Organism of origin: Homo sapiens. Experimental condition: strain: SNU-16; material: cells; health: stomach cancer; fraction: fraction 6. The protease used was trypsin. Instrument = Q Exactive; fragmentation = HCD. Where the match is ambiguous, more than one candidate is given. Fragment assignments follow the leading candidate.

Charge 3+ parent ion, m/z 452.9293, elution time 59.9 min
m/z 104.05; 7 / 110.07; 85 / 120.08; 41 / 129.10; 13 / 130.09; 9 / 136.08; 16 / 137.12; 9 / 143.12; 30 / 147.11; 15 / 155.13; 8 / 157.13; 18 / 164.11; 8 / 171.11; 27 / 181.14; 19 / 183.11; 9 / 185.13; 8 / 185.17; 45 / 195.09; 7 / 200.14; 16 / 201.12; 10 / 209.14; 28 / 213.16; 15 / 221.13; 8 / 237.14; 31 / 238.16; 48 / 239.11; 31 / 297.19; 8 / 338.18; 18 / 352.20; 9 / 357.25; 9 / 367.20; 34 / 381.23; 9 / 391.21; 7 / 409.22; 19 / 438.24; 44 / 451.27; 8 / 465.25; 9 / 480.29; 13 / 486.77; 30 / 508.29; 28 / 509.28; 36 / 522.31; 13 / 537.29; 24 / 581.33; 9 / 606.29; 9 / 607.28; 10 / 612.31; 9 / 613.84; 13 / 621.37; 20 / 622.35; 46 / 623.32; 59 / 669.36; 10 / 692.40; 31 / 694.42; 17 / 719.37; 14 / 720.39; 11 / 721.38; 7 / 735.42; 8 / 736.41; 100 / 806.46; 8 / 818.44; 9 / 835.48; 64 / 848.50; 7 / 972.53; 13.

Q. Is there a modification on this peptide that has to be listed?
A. Yes, report a heavy SILAC label on R13.

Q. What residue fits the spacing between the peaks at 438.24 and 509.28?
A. The observed gap, 71.04, agrees with the residue mass of alanine (A), 71.04.

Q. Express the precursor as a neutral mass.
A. 1355.766 Da [(m/z − 1.00728) × 3].

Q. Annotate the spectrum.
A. y1+ +R[Label:13C(6)] (181.14) | y2+ +G (238.16) | y3+ +E (367.20) | y4+ +A (438.24) | y5+ +A (509.28) | y6+ +N (623.32) | y7+ +L (736.41) | y8+ +V (835.48) | y9+ +H (972.53) | y9++ (486.77) | y10++ +T (537.29) | y12++ +GI (622.35) | b2+ +LG (171.11) | b5+ +ITH (522.31) | b6+ +V (621.37) | b8+ +LN (848.50) | y1-NH3+ (164.11) | y2-NH3+ (221.13) | y6-NH3+ (606.29) | y7-NH3+ (719.37) | y12-NH3++ (613.84) | b9-H2O++ (451.27) | a2+ (143.12) | int. VL-CO (185.17) | int. HV-CO (209.14) | int. VL (213.16) | int. HV (237.14) | int. TH (239.11) | int. THV (338.18) | int. ITH (352.20) | int. GITH (409.22) | immonium H (110.07)

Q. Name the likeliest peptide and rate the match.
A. LGITHVLNAAEGR[Label:13C(6)]
Probability: 0.99
Runners-up: nothing close

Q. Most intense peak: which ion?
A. The peak at m/z 736.41 comes from y7+, that is, the last 7 residues (LNAAEGR), charge 1+.

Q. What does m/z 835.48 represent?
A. m/z 835.48 is assigned as y8+, that is, the last 8 residues (VLNAAEGR), charge 1+.